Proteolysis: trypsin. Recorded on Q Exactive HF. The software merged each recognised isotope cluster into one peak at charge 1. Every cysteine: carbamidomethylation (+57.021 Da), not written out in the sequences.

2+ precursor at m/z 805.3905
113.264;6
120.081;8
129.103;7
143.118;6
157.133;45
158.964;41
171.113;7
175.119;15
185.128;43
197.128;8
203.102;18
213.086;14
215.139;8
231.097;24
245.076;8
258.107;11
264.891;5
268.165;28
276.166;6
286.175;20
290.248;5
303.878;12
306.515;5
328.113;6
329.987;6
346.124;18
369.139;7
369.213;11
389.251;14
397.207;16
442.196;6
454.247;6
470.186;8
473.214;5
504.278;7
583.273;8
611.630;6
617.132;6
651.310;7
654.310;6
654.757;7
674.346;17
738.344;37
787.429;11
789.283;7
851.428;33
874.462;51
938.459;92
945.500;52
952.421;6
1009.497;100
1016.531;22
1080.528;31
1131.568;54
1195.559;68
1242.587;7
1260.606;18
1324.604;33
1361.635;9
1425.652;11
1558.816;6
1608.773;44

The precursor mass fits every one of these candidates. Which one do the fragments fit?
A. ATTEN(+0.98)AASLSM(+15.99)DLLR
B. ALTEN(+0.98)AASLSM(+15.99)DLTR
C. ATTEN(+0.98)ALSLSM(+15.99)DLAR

Answer: B, ALTEN(+0.98)AASLSM(+15.99)DLTR. Per candidate, the matched b and y ions number 1 for A, 15 for B and 1 for C.

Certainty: firm, 99%
Assignments: 175.119 y1 +R, 276.166 y2 +T, 389.251 y3 +L, 504.278 y4 +D, 651.310 y5 +M(+15.99), 738.344 y6 +S, 851.428 y7 +L, 938.459 y8 +S, 1009.497 y9 +A, 1080.528 y10 +A, 1195.559 y11 +N(+0.98), 1324.604 y12 +E, 1425.652 y13 +T, 185.128 b2 +AL, 286.175 b3 +T, 674.346 y6-CH4SO, 787.429 y7-CH4SO, 874.462 y8-CH4SO, 945.500 y9-CH4SO, 1016.531 y10-CH4SO, 1131.568 y11-CH4SO, 1260.606 y12-CH4SO, 268.165 b3-H2O, 397.207 b4-H2O, 583.273 b6-H2O, 654.310 b7-H2O, 157.133 a2, 197.128 int LT-H2O, 203.102 int TE-CO, 213.086 int TE-H2O, 215.139 int LT, 231.097 int TE, 245.076 int EN(+0.98), 258.107 int N(+0.98)AA, 328.113 int TEN(+0.98)-H2O, 346.124 int TEN(+0.98)